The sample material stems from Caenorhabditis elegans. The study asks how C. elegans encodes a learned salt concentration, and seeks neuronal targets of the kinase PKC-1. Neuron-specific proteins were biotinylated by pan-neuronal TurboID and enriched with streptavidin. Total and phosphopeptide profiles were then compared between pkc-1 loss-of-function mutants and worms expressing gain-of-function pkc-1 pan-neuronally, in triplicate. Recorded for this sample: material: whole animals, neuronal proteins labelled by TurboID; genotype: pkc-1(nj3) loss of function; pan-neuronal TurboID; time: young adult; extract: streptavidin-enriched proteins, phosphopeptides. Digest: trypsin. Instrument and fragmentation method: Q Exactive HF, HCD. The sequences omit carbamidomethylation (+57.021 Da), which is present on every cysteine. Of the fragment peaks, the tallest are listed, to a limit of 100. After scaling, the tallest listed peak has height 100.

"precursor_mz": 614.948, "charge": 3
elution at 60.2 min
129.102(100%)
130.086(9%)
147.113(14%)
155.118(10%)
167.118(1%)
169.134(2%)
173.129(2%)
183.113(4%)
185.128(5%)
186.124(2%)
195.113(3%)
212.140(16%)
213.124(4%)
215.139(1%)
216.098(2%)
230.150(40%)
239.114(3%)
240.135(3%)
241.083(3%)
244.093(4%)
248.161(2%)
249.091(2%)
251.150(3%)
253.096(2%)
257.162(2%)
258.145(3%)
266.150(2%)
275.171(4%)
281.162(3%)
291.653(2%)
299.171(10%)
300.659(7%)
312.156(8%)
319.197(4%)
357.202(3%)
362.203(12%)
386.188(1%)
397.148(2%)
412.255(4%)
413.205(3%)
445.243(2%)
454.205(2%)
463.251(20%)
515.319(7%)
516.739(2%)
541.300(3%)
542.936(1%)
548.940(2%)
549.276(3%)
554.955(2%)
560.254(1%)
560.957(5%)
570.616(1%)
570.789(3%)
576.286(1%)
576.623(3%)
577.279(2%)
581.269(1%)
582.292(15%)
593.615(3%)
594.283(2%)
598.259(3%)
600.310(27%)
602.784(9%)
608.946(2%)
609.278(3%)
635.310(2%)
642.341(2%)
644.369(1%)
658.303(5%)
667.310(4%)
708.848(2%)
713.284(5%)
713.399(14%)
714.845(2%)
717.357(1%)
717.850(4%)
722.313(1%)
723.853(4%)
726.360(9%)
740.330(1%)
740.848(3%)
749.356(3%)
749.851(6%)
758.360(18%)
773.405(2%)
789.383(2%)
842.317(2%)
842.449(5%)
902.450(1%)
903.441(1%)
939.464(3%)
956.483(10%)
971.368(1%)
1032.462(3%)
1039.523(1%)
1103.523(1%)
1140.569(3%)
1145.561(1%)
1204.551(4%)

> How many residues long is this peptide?
It contains 15 residues.

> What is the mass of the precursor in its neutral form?
1841.822 Da. Working: subtract the proton mass 1.00728 from the m/z, then multiply by 3.

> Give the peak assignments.
147.113 -> y1 +K | 275.171 -> y2 +Q | 362.203 -> y3 +S | 463.251 -> y4 +T | 600.310 -> y5 +H | 300.659 -> y5^2+ | 713.399 -> y6 +I | 357.202 -> y6^2+ | 842.449 -> y7 +E | 956.483 -> y8 +N | 1103.523 -> y9 +M[+15.9949] | 1204.551 -> y10 +T | 602.784 -> y10^2+ | 667.310 -> y11^2+ +E | 723.853 -> y12^2+ +I | 581.269 -> y14^3+ +KS[+79.9663] | 230.150 -> b2 +TK | 397.148 -> b3 +S[+79.9663] | 740.330 -> b6 +IET | 129.102 -> y1-H2O | 130.086 -> y1-NH3 | 257.162 -> y2-H2O | 258.145 -> y2-NH3 | 445.243 -> y4-H2O | 291.653 -> y5-H2O^2+ | 413.205 -> y7-NH3^2+ | 939.464 -> y8-NH3 | 1039.523 -> y9-CH4SO | 1140.569 -> y10-CH4SO | 570.789 -> y10-CH4SO^2+ | 635.310 -> y11-CH4SO^2+ | 658.303 -> y11-H2O^2+ | 714.845 -> y12-H2O^2+ | 758.360 -> y13-H3PO4^2+ | 212.140 -> b2-H2O | 213.124 -> b2-NH3 | 299.171 -> b3-H3PO4 | 412.255 -> b4-H3PO4 | 541.300 -> b5-H3PO4 | 642.341 -> b6-H3PO4 | 722.313 -> b6-H2O | 789.383 -> b7-H3PO4 | 1032.462 -> b9-H3PO4 | 516.739 -> b9-H3PO4^2+ | 1145.561 -> b10-H3PO4 | 582.292 -> p-H3PO4^3+ | 593.615 -> p-CH4SO^3+ | 608.946 -> p-H2O^3+ | 609.278 -> p-NH3^3+ | 216.098 -> internal-SQ | 239.114 -> internal-HT | 244.093 -> internal-NE | 249.091 -> internal-TM[+15.9949] | 251.150 -> internal-IH | 454.205 -> internal-HTSQ

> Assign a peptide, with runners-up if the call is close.
TKS[+79.9663]IETM[+15.9949]NEIHTSQK
Estimated probability: 0.98
Other contenders: none